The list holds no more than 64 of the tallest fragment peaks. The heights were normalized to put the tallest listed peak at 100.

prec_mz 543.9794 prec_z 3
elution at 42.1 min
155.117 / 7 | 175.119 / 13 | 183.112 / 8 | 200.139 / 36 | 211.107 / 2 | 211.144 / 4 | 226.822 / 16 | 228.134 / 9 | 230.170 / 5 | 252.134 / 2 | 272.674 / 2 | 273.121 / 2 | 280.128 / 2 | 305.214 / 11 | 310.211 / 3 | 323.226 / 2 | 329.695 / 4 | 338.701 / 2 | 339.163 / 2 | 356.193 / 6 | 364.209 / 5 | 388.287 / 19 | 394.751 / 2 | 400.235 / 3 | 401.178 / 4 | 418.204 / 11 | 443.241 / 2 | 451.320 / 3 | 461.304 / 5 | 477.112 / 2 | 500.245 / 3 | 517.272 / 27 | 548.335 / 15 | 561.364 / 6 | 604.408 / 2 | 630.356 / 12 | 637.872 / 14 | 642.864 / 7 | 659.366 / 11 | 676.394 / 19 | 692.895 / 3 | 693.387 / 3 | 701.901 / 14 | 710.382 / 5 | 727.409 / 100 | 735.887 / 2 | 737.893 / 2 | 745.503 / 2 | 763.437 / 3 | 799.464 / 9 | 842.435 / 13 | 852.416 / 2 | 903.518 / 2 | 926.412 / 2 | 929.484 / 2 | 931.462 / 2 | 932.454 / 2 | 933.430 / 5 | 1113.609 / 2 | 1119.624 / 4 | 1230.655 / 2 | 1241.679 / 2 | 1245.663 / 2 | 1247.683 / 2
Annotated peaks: y1 (175.119), a2 (200.139), b2-NH3 (211.107), int(PI) (211.144), b2 (228.134), y2-NH3 (273.121), intact tag (305.214), int(PIV) (310.211), b3-NH3 (339.163), b3 (356.193), y6^2 (364.209), b4^2 (394.751), y3-NH3 (401.178), y3 (418.204), y4-NH3 (500.245), y4 (517.272), int(K[+304.2071]D) (548.335), int(QK[+304.2071]) (561.364), y5 (630.356), y8^2 (637.872), int(QK[+304.2071]D) (676.394), y9-H2O^2 (692.895), y9-NH3^2 (693.387), y9^2 (701.901), y6-NH3 (710.382), y6 (727.409), y7 (842.435), b5 (903.518)
Peptide: NLQK[+304.2071]DPIVQDR (prob. 0.99)
Molecular formula: C64[13C]7H121N19[15N]2O22 | Error: -0.4 ppm | Share of listed intensity explained: 70% | Bonds covered: 8 of 10 | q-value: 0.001 | From protein: peptidylprolyl isomerase (ppiD, Q6MRQ5) | Species: Bdellovibrio bacteriovorus | Neutral mass: 1628.916 Da | Order not shown by the fragments: N1-L2, Q9-D10

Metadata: Proteins were subjected to digestion with trypsin. Data acquired on Orbitrap Fusion Lumos.